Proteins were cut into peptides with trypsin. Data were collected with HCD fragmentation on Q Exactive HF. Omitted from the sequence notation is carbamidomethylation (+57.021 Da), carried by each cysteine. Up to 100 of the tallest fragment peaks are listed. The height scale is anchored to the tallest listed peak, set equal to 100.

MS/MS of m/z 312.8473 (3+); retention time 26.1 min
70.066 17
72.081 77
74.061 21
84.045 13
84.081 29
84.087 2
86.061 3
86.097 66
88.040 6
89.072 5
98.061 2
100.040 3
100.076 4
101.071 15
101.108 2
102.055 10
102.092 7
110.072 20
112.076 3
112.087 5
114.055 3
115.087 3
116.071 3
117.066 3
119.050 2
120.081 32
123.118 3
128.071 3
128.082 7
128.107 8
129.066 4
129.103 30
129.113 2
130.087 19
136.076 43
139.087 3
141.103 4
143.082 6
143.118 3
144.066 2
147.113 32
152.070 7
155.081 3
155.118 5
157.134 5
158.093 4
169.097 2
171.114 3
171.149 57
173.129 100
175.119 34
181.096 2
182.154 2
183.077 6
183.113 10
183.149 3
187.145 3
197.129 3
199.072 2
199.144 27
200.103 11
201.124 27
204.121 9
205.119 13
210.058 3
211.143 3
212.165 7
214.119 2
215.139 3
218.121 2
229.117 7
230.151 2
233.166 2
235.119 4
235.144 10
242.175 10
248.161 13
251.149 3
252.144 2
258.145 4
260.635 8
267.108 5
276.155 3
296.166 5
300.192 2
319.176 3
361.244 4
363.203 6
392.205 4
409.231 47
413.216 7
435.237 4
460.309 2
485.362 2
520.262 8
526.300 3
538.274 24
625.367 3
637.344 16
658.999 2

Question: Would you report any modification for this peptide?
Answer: No, there is none to report.

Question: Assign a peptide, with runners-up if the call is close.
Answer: TVVVEPHR (prob. 99%)

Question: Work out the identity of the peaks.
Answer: 173.129 [a2], 72.081 [V immonium], 409.231 [y3], 175.119 [y1], 201.124 [b2], 538.274 [y4], 74.061 [a1], 110.072 [H immonium], 70.066 [P immonium], 637.344 [y5], 84.045 [E-18 immonium], 205.119 [y3^2], 102.055 [E immonium], 183.113 [b2-18], 260.635 [y4-18^2], 520.262 [y4-18], 112.087 [R-17 immonium], 158.093 [y1-17], 392.205 [y3-17], 319.176 [y5^2], 129.113 [R immonium], 300.192 [b3]